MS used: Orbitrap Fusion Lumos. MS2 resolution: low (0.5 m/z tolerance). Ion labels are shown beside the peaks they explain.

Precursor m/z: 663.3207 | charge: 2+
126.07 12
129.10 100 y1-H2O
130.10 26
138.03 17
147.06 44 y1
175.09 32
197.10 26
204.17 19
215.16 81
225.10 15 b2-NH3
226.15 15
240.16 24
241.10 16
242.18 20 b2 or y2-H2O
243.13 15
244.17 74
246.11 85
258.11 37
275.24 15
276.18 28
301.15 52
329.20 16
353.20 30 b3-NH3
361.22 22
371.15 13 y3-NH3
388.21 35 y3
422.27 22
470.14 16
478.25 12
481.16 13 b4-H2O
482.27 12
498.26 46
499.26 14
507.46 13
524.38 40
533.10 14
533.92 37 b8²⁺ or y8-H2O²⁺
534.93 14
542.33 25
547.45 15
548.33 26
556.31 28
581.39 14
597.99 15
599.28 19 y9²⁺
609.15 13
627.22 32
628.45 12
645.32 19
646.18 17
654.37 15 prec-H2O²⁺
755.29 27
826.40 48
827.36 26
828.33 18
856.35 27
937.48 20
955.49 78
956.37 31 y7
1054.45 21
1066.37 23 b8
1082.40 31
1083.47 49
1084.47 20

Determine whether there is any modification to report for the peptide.
Yes, this peptide has phosphorylation on T6.

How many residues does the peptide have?
10 residues in total.

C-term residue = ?
K = lysine.

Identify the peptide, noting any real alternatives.
1. QLKEET(+79.97)EQLK (95%)

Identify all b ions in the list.
b8.

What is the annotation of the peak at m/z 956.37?
The identity of the m/z 956.37 peak is y7: the last 7 residues (EETEQLK), charge 1+.

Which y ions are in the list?
y1, y3, y7 and y9.

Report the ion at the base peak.
m/z 129.10 = y1-H2O; the last residue (K), charge 1+ after loss of water.